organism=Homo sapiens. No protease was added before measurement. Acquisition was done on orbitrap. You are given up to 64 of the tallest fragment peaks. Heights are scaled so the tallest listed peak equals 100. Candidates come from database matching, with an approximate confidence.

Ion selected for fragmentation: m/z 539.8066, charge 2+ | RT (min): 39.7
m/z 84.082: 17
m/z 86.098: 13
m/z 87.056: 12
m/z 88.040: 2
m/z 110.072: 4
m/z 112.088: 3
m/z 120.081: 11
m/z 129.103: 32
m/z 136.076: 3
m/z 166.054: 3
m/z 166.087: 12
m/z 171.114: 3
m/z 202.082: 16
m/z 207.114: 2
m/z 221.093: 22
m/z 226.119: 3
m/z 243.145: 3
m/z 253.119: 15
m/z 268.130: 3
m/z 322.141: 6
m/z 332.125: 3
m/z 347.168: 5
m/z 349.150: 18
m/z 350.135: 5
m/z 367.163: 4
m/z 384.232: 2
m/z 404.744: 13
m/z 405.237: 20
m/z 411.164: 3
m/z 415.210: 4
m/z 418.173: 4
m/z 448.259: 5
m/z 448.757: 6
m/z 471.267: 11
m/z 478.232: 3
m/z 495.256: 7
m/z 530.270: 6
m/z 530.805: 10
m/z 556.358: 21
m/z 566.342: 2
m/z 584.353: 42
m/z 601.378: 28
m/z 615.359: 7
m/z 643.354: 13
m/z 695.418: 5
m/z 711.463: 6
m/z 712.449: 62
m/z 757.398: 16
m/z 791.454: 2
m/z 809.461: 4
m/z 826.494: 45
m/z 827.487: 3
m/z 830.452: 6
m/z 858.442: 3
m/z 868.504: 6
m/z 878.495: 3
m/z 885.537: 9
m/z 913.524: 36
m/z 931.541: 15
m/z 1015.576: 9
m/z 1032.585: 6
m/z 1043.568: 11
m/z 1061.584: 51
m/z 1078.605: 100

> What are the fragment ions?
1078.605 -> parent, 712.449 -> b6, 826.494 -> b7, 584.353 -> b5, 913.524 -> b8, 556.358 -> a5, 405.237 -> b7-NH3^2, 349.150 -> y3-H2O, 84.082 -> K-NH3 immonium, 202.082 -> internal-NS, 253.119 -> y2, 404.744 -> b7-H2O^2, 86.098 -> L/I immonium, 166.087 -> y1, 87.056 -> N immonium, 471.267 -> b4, 120.081 -> F immonium, 530.805 -> parent-H2O^2, 495.256 -> y4, 448.757 -> b8-NH3^2, 695.418 -> b6-NH3, 350.135 -> y3-NH3, 448.259 -> b8-H2O^2, 809.461 -> b7-NH3, 367.163 -> y3, 243.145 -> internal-KN, 478.232 -> y4-NH3, 112.088 -> R-NH3 immonium, 566.342 -> b5-H2O, 384.232 -> b3

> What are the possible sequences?
RLNSIKNSF
Confidence: very strong

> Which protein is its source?
Serine/threonine-protein kinase BRSK2 (BRSK2, Q8IWQ3), residues 478 to 486.

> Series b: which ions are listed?
b3, b4, b5, b6, b7 and b8.

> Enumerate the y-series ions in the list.
y1, y2, y3 and y4.

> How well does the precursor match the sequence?
The theoretical m/z is 539.8038, which gives an error of +5.1 ppm.